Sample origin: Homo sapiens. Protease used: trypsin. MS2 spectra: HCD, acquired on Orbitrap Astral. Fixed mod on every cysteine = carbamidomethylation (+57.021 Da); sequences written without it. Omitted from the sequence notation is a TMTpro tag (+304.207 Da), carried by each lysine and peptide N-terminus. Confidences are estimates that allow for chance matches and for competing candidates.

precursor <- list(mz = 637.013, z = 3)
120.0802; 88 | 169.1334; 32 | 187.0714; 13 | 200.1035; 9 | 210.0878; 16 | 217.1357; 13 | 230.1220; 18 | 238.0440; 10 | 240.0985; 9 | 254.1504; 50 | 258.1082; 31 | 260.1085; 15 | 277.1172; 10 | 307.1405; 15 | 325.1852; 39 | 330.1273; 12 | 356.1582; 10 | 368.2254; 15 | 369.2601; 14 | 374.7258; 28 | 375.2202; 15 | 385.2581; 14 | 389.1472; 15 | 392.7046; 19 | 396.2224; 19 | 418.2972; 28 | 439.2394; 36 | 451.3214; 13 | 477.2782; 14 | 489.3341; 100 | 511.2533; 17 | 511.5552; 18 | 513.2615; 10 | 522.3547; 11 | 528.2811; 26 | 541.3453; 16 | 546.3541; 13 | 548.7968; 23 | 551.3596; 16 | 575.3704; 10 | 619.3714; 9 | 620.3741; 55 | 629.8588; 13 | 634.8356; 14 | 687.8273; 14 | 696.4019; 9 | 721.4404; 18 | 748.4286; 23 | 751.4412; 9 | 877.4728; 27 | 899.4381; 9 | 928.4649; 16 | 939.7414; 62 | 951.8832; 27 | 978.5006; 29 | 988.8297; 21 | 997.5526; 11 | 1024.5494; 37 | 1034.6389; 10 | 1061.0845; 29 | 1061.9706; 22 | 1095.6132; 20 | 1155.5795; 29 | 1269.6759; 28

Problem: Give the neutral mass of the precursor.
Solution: (m/z − 1.00728) × 3 = 1908.017 Da.

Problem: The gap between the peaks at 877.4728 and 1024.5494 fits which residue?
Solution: It works out to 147.0766, which fits phenylalanine (F) (residue mass 147.0684).

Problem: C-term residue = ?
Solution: N (asparagine).

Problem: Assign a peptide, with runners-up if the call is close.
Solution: LAMQEFMILPVGAAN (near certain, 99%)

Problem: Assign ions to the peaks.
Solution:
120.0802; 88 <immonium F> | 169.1334; 32 <?> | 187.0714; 13 <y2-NH3+> | 200.1035; 9 <GAA internal> | 210.0878; 16 <?> | 217.1357; 13 <?> | 230.1220; 18 <?> | 238.0440; 10 <?> | 240.0985; 9 <?> | 254.1504; 50 <PVG internal> | 258.1082; 31 <y3-NH3+> | 260.1085; 15 <?> | 277.1172; 10 <?> | 307.1405; 15 <?> | 325.1852; 39 <PVGA internal> | 330.1273; 12 <?> | 356.1582; 10 <?> | 368.2254; 15 <?> | 369.2601; 14 <?> | 374.7258; 28 <?> | 375.2202; 15 <?> | 385.2581; 14 <?> | 389.1472; 15 <MQE internal> | 392.7046; 19 <?> | 396.2224; 19 <PVGAA internal> | 418.2972; 28 <b1+> | 439.2394; 36 <?> | 451.3214; 13 <?> | 477.2782; 14 <?> | 489.3341; 100 <b2+> | 511.2533; 17 <y6-NH3+> | 511.5552; 18 <?> | 513.2615; 10 <?> | 522.3547; 11 <?> | 528.2811; 26 <y6+> | 541.3453; 16 <?> | 546.3541; 13 <?> | 548.7968; 23 <?> | 551.3596; 16 <?> | 575.3704; 10 <?> | 619.3714; 9 <?> | 620.3741; 55 <b3+> | 629.8588; 13 <?> | 634.8356; 14 <?> | 687.8273; 14 <?> | 696.4019; 9 <?> | 721.4404; 18 <?> | 748.4286; 23 <b4+> | 751.4412; 9 <?> | 877.4728; 27 <b5+> | 899.4381; 9 <?> | 928.4649; 16 <?> | 939.7414; 62 <?> | 951.8832; 27 <?> | 978.5006; 29 <?> | 988.8297; 21 <?> | 997.5526; 11 <?> | 1024.5494; 37 <b6+> | 1034.6389; 10 <?> | 1061.0845; 29 <?> | 1061.9706; 22 <?> | 1095.6132; 20 <?> | 1155.5795; 29 <b7+> | 1269.6759; 28 <?>

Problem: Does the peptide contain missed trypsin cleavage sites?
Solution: It has none.

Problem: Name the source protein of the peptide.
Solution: Alpha-enolase (ENO1, P06733), residues 163 to 177.

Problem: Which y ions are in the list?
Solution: y6.

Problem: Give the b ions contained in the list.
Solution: b1, b2, b3, b4, b5, b6 and b7.